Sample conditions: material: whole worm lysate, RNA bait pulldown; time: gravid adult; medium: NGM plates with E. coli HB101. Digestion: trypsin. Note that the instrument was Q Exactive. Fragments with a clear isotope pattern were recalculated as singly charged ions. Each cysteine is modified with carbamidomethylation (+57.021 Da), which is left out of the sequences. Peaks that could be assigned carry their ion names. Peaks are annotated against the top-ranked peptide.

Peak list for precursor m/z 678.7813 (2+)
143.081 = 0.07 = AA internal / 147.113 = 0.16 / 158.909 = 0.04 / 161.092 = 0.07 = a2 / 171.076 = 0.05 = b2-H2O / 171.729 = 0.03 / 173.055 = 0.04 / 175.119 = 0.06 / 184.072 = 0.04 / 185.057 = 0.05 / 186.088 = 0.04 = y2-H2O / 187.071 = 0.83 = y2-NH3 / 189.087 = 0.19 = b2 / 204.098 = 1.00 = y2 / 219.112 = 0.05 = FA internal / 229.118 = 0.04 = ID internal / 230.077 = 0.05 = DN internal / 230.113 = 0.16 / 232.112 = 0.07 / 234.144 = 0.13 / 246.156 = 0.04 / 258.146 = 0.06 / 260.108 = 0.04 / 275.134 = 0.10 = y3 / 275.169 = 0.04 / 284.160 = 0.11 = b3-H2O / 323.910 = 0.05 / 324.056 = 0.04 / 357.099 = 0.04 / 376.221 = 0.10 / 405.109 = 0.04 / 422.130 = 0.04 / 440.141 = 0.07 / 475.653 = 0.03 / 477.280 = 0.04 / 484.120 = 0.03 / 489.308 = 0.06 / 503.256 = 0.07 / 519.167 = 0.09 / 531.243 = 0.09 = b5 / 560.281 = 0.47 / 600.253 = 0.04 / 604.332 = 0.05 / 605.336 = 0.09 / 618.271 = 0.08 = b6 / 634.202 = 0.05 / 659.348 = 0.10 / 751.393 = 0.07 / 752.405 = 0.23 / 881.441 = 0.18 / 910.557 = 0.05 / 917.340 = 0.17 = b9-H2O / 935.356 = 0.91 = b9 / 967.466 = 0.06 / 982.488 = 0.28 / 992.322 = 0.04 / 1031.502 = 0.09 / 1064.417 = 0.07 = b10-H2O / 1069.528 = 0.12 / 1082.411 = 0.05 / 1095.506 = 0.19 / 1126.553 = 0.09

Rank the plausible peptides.
TSIDNSSDDFAAN
Match confidence: 0.99

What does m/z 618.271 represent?
At m/z 618.271: b6, corresponding to the first 6 residues (TSIDNS), charge 1+.

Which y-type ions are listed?
y2 and y3.

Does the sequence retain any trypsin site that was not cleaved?
No site was missed.